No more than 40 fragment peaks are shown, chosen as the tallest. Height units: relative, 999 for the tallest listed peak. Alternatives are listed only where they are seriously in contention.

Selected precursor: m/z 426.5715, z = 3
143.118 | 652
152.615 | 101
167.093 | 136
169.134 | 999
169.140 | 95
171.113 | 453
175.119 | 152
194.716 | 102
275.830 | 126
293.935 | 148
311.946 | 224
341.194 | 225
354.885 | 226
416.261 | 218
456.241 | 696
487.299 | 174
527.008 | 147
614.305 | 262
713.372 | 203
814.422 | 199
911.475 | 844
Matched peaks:
341.194: y2
614.305: y4
713.372: y5
814.422: y6
911.475: y7
456.241: y7²⁺
171.113: b2
143.118: a2
ID: AVPVPTVSWH[+57.0215]K
Confidence: 0.75
Lower-ranked matches: none found

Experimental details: The sample derives from Mus musculus. Sample details: material: soleus muscle fiber sarcoplasm, laser-microdissected; extract: tryptic digest. The proteins were cleaved with trypsin. Spectra were acquired on Q Exactive.